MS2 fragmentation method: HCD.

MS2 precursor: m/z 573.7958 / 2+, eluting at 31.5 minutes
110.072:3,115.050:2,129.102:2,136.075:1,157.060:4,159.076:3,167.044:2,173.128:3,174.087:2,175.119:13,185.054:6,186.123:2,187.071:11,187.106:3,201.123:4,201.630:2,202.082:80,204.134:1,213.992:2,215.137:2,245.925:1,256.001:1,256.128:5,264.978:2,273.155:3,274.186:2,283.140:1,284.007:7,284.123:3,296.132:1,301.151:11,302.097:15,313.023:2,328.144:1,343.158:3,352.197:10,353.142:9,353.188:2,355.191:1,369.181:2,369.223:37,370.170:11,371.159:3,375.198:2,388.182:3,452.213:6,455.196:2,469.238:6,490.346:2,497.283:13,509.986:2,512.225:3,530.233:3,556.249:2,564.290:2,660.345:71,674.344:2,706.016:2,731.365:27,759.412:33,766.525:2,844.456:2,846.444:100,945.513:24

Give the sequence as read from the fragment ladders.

In neutral form, the 2+ precursor at m/z 573.7958 has a mass of 1145.577 Da.

Reading the y ions from the C-terminus, with water plus a proton (19.018) as the start:
y1 175.119: +156.101 = R
y3 369.223: +194.104 = possibly P + P
y4 497.283: +128.060 = Q
y5 660.345: +163.062 = Y
y6 759.412: +99.067 = V
y7 846.444: +87.032 = S
y8 945.513: +99.069 = V
Between the last y ion and the whole peptide (MH+): 201.07 = a gap, perhaps N + S

b series | from N-terminus | start H+ (1.007):
b2 202.082: +201.075 = a gap, perhaps N + S
b3 301.151: +99.069 = V
b4 388.182: +87.031 = S

Partial sequence: <201.075>VSVYQ<194.104>R.

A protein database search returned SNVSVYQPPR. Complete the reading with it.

SN accounts for the 201.075 gap (calc. 201.075).
PP accounts for the 194.104 gap (calc. 194.106).
The peptide's calculated mass is 1145.583 Da.

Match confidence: 99%
Assignments: imm Y 136.075, a2 174.087, y1 175.119, b2-NH3 185.054, internal VS 187.106, b2 202.082, a3 273.155, b3-H2O 283.140, b3-NH3 284.123, b3 301.151, y3-NH3 352.197, y3 369.223, b4-H2O 370.170, b4-NH3 371.159, b4 388.182, b5-H2O 469.238, y4 497.283, y5 660.345, y6 759.412, y7 846.444, y8 945.513